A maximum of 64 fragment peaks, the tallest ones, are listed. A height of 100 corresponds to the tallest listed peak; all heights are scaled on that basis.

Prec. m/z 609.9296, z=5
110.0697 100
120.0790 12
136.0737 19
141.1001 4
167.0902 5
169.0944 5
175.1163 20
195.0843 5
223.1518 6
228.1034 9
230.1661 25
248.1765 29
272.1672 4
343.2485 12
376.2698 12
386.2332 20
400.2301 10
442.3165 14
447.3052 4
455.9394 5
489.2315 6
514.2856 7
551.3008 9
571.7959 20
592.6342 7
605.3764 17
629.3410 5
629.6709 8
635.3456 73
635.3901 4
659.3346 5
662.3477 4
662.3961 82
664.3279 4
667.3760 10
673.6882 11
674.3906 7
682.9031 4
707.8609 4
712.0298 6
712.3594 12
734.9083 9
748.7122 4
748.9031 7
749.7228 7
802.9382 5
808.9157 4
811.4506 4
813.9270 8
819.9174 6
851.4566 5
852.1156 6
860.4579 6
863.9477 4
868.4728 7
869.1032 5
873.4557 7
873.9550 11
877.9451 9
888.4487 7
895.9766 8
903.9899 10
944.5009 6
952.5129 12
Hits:
1) [TMT6plex]-IVYGHLDDPANQEIERGK[TMT6plex]TYLR (firm)
Modifications: a TMT 6/10/11-plex tag on the N-terminus and a TMT 6/10/11-plex tag on K18; Theoretical neutral mass: 3044.6449 Da; Precursor error: -10.9 ppm; Share of listed intensity explained: 64%; Bonds covered: 13 of 21; Neutral mass: 3044.612 Da; Residues the ladder does not order: Q12-E13, I14-L21
Identified fragments:
- 110.0697: imm(H)
- 662.3961: b4
- 635.3456: y14(3+)
- 230.1661: cleaved tag
- 571.7959: b8(2+)
- 175.1163: y1
- 136.0737: imm(Y)
- 605.3764: b3
- 442.3165: b2
- 343.2485: b1
- 712.3594: y16(3+) iso1
- 952.5129: y14(2+)
- 673.6882: y15(3+)
- 903.9899: y13(2+)
- 400.2301: b5(2+)
- 674.3906: y9-17(2+)
- 749.7228: y17(3+)
- 514.2856: b7(2+)
- 868.4728: y12(2+)
- 712.0298: y16(3+)
- 169.0944: internal PA
- 195.0843: internal GH
- 802.9382: y11-17(2+)
- 167.0902: internal GH-28
- 811.4506: y11(2+)
- 141.1001: internal PA-28
- 682.9031: y9(2+)

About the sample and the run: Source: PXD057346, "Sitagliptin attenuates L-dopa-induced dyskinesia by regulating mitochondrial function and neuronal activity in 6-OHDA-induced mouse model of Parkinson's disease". Source organism: Mus musculus. Conditions of this sample: run type: fraction series; material: striatum; mixed conditions: vehicle + L-dopa and sitagliptin + L-dopa; fraction: fraction 03. Digestion: trypsin. Fragment spectra were generated by HCD and measured on Orbitrap Exploris 240.